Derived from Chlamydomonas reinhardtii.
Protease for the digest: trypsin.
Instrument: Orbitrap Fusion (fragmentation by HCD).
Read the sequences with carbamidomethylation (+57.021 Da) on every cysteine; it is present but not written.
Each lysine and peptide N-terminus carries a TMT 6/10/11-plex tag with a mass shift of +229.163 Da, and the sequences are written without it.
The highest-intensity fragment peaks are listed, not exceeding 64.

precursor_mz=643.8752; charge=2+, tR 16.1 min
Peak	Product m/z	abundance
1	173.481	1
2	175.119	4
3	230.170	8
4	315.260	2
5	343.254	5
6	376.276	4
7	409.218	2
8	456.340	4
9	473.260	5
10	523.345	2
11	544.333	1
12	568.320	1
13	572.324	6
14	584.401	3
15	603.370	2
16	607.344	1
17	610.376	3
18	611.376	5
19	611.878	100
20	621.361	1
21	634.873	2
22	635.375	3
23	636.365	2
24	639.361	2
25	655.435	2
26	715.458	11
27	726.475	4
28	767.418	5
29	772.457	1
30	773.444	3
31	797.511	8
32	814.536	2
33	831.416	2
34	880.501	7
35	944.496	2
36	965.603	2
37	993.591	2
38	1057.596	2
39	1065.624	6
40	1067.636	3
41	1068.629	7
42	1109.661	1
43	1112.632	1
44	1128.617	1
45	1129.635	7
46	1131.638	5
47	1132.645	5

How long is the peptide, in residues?
Residue count: 10.

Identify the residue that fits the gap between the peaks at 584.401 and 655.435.
The residue mass of alanine (A) is 71.037, which matches the gap of 71.034.

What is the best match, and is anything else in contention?
LIQAAAPAM[Oxidation]R
Assignment confidence: high, 99%

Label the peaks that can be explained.
175.12 y1 | 230.17 tag ion | 315.26 a1 | 343.25 b1 | 456.34 b2 | 568.32 y6-CH4SO | 584.40 b3 | 611.88 p-CH4SO++ | 634.87 p-H2O++ | 635.38 p-H2O++ M+1 | 639.36 y7-CH4SO | 655.44 b4 | 726.48 b5 | 767.42 y8-CH4SO | 797.51 b6 | 831.42 y8 | 880.50 y9-CH4SO | 944.50 y9 | 965.60 b8 | 1112.63 b9

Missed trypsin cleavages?
The peptide contains none.